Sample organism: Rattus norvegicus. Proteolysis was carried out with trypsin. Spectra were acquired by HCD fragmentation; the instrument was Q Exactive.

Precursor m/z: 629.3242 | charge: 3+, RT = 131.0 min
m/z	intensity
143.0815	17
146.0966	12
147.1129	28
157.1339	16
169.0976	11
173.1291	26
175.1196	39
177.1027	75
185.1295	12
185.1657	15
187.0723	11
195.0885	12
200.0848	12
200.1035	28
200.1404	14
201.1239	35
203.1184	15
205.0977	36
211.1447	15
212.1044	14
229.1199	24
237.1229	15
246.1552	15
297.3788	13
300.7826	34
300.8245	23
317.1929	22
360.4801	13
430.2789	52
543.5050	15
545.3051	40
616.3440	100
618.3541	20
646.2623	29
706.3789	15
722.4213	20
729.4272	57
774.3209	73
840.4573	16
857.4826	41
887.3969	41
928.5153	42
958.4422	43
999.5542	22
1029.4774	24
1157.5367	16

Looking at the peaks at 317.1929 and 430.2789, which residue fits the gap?
Measured gap 113.0860 versus residue mass 113.0841: a match to leucine or isoleucine (L/I).

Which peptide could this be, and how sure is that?
C[Carbamidomethyl]DRVDQLAAQLADLAAR - 99%

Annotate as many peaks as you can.
143.0815 -> internal-AA, 157.1339 -> internal-LA-CO, 175.1196 -> y1, 185.1295 -> internal-LA, 187.0723 -> internal-AD, 200.1035 -> internal-AQ, 201.1239 -> internal-DL-CO, 229.1199 -> internal-DL, 246.1552 -> y2, 317.1929 -> y3, 430.2789 -> y4, 545.3051 -> y5, 616.3440 -> y6, 646.2623 -> b5, 729.4272 -> y7, 774.3209 -> b6, 840.4573 -> y8-NH3, 857.4826 -> y8, 887.3969 -> b7, 928.5153 -> y9, 958.4422 -> b8, 999.5542 -> y10, 1029.4774 -> b9, 1157.5367 -> b10

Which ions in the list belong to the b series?
b5, b6, b7, b8, b9 and b10.